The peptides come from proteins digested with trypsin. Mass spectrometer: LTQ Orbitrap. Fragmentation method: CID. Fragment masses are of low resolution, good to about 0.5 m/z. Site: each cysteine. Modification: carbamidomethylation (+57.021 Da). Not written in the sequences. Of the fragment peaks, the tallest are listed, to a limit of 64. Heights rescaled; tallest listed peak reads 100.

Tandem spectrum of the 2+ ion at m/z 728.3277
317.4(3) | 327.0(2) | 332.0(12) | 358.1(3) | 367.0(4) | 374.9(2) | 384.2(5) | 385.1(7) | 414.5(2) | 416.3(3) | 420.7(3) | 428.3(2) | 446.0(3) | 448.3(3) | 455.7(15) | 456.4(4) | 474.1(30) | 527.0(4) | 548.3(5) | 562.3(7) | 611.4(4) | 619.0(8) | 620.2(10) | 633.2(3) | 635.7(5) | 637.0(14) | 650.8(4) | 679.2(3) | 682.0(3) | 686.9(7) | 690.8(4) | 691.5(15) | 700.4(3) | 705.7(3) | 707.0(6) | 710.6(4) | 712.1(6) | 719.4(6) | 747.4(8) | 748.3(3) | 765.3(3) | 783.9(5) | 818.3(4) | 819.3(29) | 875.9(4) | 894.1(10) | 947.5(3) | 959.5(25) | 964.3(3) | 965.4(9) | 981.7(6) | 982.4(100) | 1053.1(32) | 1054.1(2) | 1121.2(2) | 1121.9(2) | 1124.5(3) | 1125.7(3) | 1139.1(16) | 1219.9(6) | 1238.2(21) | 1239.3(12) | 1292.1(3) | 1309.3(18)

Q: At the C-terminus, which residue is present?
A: Lysine, i.e. K.

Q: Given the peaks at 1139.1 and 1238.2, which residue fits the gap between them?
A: Here the gap is 99.1, a match for valine (V) with its residue mass of 99.1.

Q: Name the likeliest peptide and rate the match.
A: SEDAAYQENMVAK [0.99]

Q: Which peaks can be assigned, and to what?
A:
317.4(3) ? | 327.0(2) ? | 332.0(12) b3 | 358.1(3) ? | 367.0(4) ? | 374.9(2) a4 | 384.2(5) ? | 385.1(7) ? | 414.5(2) ? | 416.3(3) ? | 420.7(3) ? | 428.3(2) ? | 446.0(3) a5 | 448.3(3) ? | 455.7(15) ? | 456.4(4) ? | 474.1(30) b5 | 527.0(4) ? | 548.3(5) ? | 562.3(7) y5 | 611.4(4) ? | 619.0(8) b6-H2O | 620.2(10) y11^2 | 633.2(3) ? | 635.7(5) ? | 637.0(14) b6 | 650.8(4) ? | 679.2(3) ? | 682.0(3) ? | 686.9(7) ? | 690.8(4) ? | 691.5(15) y6 | 700.4(3) ? | 705.7(3) ? | 707.0(6) ? | 710.6(4) ? | 712.1(6) ? | 719.4(6) ? | 747.4(8) ? | 748.3(3) ? | 765.3(3) b7 | 783.9(5) ? | 818.3(4) ? | 819.3(29) y7 | 875.9(4) ? | 894.1(10) b8 | 947.5(3) ? | 959.5(25) ? | 964.3(3) y8-H2O | 965.4(9) y8-NH3 | 981.7(6) ? | 982.4(100) y8 | 1053.1(32) y9 | 1054.1(2) y9 M+1 | 1121.2(2) b10-H2O | 1121.9(2) ? | 1124.5(3) y10 | 1125.7(3) ? | 1139.1(16) b10 | 1219.9(6) ? | 1238.2(21) b11 | 1239.3(12) ? | 1292.1(3) ? | 1309.3(18) b12

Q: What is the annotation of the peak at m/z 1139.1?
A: At m/z 1139.1: b10, corresponding to the first 10 residues (SEDAAYQENM), charge 1+.

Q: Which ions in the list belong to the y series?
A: y5, y6, y7, y8, y9, y10 and y11.

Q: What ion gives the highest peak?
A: The peak at m/z 982.4 is assigned to y8, which represents the last 8 residues (YQENMVAK), charge 1+.